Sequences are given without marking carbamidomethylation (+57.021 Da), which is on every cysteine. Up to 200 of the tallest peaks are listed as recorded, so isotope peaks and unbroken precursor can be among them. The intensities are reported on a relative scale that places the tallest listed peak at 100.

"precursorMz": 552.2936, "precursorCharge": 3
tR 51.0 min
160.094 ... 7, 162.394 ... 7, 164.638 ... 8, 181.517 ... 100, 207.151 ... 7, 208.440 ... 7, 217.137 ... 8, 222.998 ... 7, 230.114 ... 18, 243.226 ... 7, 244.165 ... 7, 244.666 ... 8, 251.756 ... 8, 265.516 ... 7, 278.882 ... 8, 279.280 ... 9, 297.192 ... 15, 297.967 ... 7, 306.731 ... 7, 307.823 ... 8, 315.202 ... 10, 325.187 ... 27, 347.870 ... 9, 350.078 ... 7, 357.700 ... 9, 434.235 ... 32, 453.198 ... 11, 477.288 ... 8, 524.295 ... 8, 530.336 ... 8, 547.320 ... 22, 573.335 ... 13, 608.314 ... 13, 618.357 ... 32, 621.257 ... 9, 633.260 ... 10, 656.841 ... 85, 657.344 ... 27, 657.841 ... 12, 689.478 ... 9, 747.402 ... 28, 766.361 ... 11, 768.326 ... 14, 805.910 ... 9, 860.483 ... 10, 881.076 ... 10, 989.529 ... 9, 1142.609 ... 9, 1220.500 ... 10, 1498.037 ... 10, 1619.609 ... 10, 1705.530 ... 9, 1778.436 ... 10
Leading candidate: AGTIPPEELEALSTAR
ID confidence: high, 99%
PTMs: none
Theoretical neutral mass: 1653.8574 Da
Mass error: +1.0 ppm
Share of listed intensity explained: 42%
Source protein: Uncharacterized protein (CHLRE_13g562250v5, A0A2K3CZ11)
Measured neutral mass: 1653.859 Da
Order taken from the database: A1-T3, P6-E7, S13-R16
Fragment matches: y4 = 434.235 | y5 +L = 547.320 | y6 +A = 618.357 | y7 +E = 747.402 | y8 +L = 860.483 | y9 +E = 989.529 | y11^2 +PE = 608.314 | y12^2 +P = 656.841 | b3 +AGT = 230.114 | b4-H2O = 325.187 | PPEE internal = 453.198 | y12^2 M+1 = 657.344 | y12^2 M+2 = 657.841

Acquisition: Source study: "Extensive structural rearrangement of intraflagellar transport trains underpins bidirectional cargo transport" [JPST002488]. Sample organism: Chlamydomonas reinhardtii. The sample: strain: CC-4422 (dhc1b-3, mt+); genotype: dhc1b-3 temperature-sensitive dynein-2 heavy chain mutant; material: cilia; treatment: 34 °C for 10 hours, in situ DSSO cross-linking; medium: Tris-acetate-phosphate (TAP); extract: DSSO cross-linked peptides, size exclusion chromatography fraction; fraction: SEC C4. Cleaved with trypsin. Spectrometer: Orbitrap Eclipse.